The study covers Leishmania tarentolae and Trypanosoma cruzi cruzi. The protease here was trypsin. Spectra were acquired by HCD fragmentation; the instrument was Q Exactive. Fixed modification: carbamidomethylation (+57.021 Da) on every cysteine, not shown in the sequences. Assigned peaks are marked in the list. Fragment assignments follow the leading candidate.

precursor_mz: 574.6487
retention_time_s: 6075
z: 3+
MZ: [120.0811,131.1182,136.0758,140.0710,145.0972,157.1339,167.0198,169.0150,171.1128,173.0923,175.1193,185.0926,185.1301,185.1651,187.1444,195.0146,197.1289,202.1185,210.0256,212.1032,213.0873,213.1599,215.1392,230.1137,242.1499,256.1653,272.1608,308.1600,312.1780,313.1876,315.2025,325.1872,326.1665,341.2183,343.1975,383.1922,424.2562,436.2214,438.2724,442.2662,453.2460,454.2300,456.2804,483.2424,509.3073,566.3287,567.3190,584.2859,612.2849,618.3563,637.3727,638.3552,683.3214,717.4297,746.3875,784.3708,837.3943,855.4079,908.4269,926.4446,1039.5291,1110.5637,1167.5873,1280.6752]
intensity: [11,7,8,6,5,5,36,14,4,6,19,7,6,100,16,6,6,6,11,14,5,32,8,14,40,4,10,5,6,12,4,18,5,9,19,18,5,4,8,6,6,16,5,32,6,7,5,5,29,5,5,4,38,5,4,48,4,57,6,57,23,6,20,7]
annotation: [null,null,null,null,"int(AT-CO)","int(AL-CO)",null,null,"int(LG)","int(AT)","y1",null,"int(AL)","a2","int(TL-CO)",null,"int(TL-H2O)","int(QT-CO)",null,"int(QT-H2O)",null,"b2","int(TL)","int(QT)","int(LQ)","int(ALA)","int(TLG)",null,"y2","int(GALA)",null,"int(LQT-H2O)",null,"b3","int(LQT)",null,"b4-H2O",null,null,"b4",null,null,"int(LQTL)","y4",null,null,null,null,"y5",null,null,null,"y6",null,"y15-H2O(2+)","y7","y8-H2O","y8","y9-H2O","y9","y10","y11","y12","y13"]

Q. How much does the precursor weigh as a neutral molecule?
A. In daltons, 1720.924, from (m/z − 1.00728) × 3.

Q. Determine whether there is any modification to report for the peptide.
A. No, there is none to report.

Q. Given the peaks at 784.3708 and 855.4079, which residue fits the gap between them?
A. The interval measures 71.0371 and matches alanine (A), residue mass 71.0371.

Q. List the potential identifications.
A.
1) VLQTLGALAATAEGNHR	99%

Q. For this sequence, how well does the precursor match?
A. A theoretical m/z of 574.6480 puts the error at +1.3 ppm.

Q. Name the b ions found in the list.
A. b2, b3 and b4.

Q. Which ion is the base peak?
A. You are looking at a2 at m/z 185.1651, which corresponds to the first 2 residues (VL), charge 1+, minus CO.

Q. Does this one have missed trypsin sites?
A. No missed cleavages.